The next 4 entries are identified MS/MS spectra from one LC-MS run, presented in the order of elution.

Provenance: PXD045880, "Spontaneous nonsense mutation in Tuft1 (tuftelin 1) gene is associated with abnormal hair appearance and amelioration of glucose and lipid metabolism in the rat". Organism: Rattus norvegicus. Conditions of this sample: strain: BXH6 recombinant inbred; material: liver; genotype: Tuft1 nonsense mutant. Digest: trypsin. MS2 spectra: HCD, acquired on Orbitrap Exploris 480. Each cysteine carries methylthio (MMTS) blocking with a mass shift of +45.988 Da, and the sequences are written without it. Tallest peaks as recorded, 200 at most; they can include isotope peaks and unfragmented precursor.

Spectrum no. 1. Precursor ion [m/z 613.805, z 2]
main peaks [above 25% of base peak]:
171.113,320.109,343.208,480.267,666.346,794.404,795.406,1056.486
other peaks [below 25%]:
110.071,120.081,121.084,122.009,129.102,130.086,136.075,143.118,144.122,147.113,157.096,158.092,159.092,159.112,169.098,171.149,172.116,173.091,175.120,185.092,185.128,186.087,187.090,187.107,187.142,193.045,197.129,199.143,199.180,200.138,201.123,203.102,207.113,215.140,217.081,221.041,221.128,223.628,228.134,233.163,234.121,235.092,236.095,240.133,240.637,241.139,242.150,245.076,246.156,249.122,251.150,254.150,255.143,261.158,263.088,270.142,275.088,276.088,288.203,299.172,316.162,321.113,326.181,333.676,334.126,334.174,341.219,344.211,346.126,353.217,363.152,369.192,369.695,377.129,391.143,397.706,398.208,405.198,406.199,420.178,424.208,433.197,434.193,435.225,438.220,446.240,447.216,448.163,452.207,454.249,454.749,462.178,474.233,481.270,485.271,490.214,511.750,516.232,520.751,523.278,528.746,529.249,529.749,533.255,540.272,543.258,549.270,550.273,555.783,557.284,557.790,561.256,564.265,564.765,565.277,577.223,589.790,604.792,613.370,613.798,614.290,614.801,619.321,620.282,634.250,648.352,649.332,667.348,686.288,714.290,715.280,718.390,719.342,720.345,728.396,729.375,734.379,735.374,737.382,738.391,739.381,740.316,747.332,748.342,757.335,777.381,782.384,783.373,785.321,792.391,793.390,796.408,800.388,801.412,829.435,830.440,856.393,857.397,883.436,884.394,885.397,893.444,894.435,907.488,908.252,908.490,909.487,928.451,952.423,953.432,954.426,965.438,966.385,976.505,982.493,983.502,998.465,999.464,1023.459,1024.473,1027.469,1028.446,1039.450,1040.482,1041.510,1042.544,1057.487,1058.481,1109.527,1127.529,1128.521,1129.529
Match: VACIGAWHPAR (99%)
Modifications: only the fixed ones; Chemical formula: C54H83N17O12S2; Bonds covered: 10 of 10
Fragment ions:
y_7	794.404
b_2	171.113
b_3	320.109
y_3	343.208
y_9	1056.486
y_7 M+1	795.406
y_5	666.346
y_4	480.267
a_2	143.118
y_8	907.488
y_6	737.382
y_9++	528.746
parent++	613.798
y_9 M+1	1057.487
internal CI-CO	235.092
y_7++	397.706
y_10++	564.265
y_8++	454.249
y_10	1127.529
y_8 M+1	908.490
y_9++ M+1	529.249
y_1	175.120
y_5 M+1	667.348
y_10++ M+1	564.765
a_4	405.198
y_6 M+1	738.391
b_8	884.394
immonium H	110.071
y_4 M+1	481.270
y_7++ M+1	398.208
y_3 M+1	344.211
y_8++ M+1	454.749
b_6	561.256
b_3 M+1	321.113
y_7-NH3	777.381
internal CI	263.088
y_7 M+2	796.408
a_8	856.393
b_5	490.214
y_9 M+2	1058.481
b_2 M+1	172.116
b_7	747.332
b_8 M+1	885.397
y_3-NH3	326.181
internal AC	221.041
internal IGA	242.150
y_9++ M+2	529.749
y_5++	333.676
y_6++	369.192
internal GAWH	452.207
a_4 M+1	406.199
y_2	246.156
a_8 M+1	857.397
immonium W	159.092
internal ACI	334.126
b_4	433.197
y_9-NH3	1039.450
internal PA	169.098
internal AC-CO	193.045
internal CI-CO M+1	236.095
parent-H2O++	604.792
y_8 M+2	909.487
a_2 M+1	144.122
a_6	533.255
y_6++ M+1	369.695
y_1-NH3	158.092

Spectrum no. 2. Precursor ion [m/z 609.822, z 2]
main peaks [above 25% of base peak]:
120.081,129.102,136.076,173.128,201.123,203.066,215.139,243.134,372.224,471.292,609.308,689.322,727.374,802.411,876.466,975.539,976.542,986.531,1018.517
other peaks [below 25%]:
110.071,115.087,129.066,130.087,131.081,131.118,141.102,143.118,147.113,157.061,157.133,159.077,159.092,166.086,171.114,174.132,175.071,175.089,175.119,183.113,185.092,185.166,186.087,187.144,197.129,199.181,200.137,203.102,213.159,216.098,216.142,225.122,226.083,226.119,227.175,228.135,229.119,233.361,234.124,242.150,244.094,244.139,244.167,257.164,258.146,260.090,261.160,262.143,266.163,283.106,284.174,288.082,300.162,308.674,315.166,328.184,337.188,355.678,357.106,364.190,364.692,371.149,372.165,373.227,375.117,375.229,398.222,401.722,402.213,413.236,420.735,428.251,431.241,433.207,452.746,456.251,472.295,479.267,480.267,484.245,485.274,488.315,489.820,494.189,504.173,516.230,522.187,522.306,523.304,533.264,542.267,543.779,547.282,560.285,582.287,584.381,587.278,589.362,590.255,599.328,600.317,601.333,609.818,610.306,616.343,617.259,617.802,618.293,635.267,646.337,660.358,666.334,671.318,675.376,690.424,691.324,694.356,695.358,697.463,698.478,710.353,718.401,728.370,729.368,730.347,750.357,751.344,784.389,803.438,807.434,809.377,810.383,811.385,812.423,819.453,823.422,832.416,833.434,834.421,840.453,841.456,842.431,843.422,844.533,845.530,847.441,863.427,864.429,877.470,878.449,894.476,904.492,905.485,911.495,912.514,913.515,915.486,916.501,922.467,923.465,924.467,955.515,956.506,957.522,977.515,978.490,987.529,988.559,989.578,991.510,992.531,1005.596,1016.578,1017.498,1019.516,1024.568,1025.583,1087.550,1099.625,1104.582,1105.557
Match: TVNPFLADVDK (90%)
Modifications: none; Chemical formula: C55H87N13O18; Bonds covered: 7 of 10; Protein: Cytoskeleton-associated protein 5 (Ckap5, A0A8I6ALB1)
Fragment ions:
a_2	173.128
b_2	201.123
y_1-H2O	129.102
immonium F	120.081
y_9	1018.517
y_1	147.113
y_8	904.492
y_1-NH3	130.087
y_8++	452.746
y_9 M+1	1019.516
b_9	957.522
y_6	660.358
a_2 M+1	174.132
y_5	547.282
y_2	262.143
y_7	807.434
b_3	315.166
b_5-NH3	542.267
b_2-H2O	183.113

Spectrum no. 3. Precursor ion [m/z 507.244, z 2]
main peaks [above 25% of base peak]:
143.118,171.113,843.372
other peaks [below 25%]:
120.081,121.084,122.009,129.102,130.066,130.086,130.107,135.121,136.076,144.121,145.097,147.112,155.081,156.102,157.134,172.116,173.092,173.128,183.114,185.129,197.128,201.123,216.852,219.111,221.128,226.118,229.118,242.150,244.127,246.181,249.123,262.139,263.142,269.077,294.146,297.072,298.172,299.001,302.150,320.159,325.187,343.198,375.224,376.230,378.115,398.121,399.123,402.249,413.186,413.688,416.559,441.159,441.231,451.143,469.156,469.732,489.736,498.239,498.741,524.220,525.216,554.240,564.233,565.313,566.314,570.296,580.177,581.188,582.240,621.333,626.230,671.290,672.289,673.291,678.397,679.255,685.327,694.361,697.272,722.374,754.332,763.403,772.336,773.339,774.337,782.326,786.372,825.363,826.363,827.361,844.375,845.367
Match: GLATFCLDK (99%)
Modifications: only the fixed ones; Chemical formula: C44H72N10O13S2; Bonds covered: 7 of 8
Fragment ions:
a_2	143.118
y_7	843.372
b_2	171.113
y_6	772.336
y_7 M+1	844.375
y_5	671.290
y_4	524.220
y_7-H2O	825.363
y_2	262.139
y_6 M+1	773.339
internal LD-CO	201.123
y_1	147.112
y_3	375.224
b_3	242.150
y_5 M+1	672.289
a_2 M+1	144.121
internal AT	173.092
internal ATF-H2O	302.150
y_1-H2O	129.102
immonium F	120.081
internal TFC	398.121
internal TF	249.123
y_7-H2O M+1	826.363
y_7-H2O++	413.186
internal AT-CO	145.097
y_1-NH3	130.086
internal ATFC	469.156
internal TF-CO	221.128
internal FC	297.072
internal LA-CO	157.134
b_2 M+1	172.116
internal LD	229.118
internal ATF	320.159
parent-H2O++ M+1	498.741
parent-H2O++	498.239
y_7-H2O++ M+1	413.688
internal CLD	378.115
b_4-H2O	325.187
y_6 M+2	774.337
b_4	343.198
y_5 M+2	673.291
y_7-H2O M+2	827.361
y_2-H2O	244.127
internal FC-CO	269.077
internal LA	185.129
internal AT-H2O	155.081
y_8-H2O++	469.732
y_6-H2O	754.332
y_3 M+1	376.230
y_2 M+1	263.142
immonium F M+1	121.084
internal TFC M+1	399.123
y_1-H2O M+1	130.107

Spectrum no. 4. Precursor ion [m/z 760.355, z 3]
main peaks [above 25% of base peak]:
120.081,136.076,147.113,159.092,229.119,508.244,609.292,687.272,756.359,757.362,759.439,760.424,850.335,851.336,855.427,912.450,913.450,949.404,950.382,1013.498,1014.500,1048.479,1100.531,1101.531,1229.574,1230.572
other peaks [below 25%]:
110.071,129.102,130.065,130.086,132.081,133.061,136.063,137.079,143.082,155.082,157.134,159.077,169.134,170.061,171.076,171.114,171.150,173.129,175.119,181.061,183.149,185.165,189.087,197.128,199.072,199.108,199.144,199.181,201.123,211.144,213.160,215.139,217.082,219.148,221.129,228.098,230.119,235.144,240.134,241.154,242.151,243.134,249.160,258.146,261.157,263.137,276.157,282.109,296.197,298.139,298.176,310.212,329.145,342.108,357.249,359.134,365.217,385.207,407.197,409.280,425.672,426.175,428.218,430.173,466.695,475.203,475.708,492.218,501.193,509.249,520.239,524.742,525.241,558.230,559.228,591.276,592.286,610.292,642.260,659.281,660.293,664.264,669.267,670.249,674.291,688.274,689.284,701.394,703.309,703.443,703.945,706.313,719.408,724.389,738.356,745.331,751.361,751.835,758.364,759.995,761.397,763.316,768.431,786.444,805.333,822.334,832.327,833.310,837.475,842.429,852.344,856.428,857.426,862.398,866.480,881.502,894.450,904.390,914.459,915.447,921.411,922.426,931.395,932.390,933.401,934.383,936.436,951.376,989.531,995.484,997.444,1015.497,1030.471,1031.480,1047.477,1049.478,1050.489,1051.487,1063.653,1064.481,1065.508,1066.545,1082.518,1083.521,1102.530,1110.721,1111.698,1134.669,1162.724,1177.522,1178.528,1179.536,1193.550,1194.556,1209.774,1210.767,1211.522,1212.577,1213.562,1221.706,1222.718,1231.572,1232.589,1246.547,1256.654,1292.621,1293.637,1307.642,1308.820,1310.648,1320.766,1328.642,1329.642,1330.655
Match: RGDAGAEYVMESTGVFTTMEK (99%)
Modifications: none; Chemical formula: C96H151N25O35S2; Bonds covered: 11 of 20; Protein: Glyceraldehyde-3-phosphate dehydrogenase (LOC108352348, E9PTN6)
Fragment ions:
y_6	756.359
y_8	912.450
immonium Y	136.076
y_10	1100.531
immonium F	120.081
y_8 M+1	913.450
y_11	1229.574
y_5	609.292
y_10 M+1	1101.531
y_6 M+1	757.362
y_11 M+1	1230.572
y_9	1013.498
y_7	855.427
y_4	508.244
y_1	147.113
y_9 M+1	1014.500
y_1-H2O	129.102
y_8 M+2	914.459
y_3	407.197
y_11 M+2	1231.572
y_6 M+2	758.364
y_10 M+2	1102.530
y_7 M+1	856.428
y_2-H2O	258.146
y_5 M+1	610.292
y_2	276.157
y_1-NH3	130.086
y_5-H2O	591.276
y_9 M+2	1015.497
immonium Y M+1	137.079
y_7 M+2	857.426
y_6-H2O	738.356
y_4 M+1	509.249
y_10-H2O	1082.518
y_10-H2O M+1	1083.521
y_9-H2O	995.484
internal AGAE	329.145
y_7++	428.218